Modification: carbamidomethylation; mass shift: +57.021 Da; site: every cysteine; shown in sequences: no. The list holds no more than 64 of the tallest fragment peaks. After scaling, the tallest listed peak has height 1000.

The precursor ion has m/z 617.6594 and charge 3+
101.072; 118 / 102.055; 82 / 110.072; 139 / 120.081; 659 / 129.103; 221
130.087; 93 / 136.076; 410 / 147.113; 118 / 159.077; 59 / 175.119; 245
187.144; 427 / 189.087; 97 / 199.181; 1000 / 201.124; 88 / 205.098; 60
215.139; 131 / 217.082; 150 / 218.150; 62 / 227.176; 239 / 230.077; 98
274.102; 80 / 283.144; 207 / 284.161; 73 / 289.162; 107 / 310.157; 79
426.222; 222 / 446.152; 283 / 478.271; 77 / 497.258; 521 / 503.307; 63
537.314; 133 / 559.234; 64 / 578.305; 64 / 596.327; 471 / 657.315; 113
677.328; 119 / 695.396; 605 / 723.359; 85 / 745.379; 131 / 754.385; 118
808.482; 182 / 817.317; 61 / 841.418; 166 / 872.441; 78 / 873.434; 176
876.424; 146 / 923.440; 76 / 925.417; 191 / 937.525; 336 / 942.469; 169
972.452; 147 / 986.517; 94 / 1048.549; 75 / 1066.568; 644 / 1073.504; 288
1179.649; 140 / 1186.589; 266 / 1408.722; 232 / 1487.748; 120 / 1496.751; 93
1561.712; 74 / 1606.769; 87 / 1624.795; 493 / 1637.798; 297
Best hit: IISENDIEEIVVAHNR
Confidence in the match: firm, 99%
Elemental formula: C79H131N23O28 | Monoisotopic mass: 1849.9534 Da | Precursor error: +1.6 ppm | Intensity explained: 51% | Bond coverage: 12 of 15 | From protein: Leucine-rich repeat protein (LRRP) (Tb11.46.0011, Q386W3) | Protein positions: 310-325 | Taxon: Trypanosoma brucei
Peaks accounted for: 199.181 [a2], 1066.568 [y9], 695.396 [y6], 497.258 [y4], 1624.795 [y14], 596.327 [y5], 937.525 [y8], 446.152 [internal SEND], 175.119 [y1], 227.176 [b2], 1408.722 [y12], 426.222 [y3], 808.482 [y7], 217.082 [internal SE], 1179.649 [y10], 110.072 [imm H], 289.162 [y2], 230.077 [internal ND], 189.087 [internal SE-CO], 201.124 [internal IS], 102.055 [imm E], 1048.549 [y9-H2O]

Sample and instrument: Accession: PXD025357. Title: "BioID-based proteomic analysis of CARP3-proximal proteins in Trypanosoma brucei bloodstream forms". The origin of the sample is Trypanosoma brucei. The sample: material: cells; time: bloodstream form. Proteolysis was carried out with trypsin. MS/MS acquired on Q Exactive. Processing: isotope clusters collapsed and converted to charge 1; other peaks left as measured.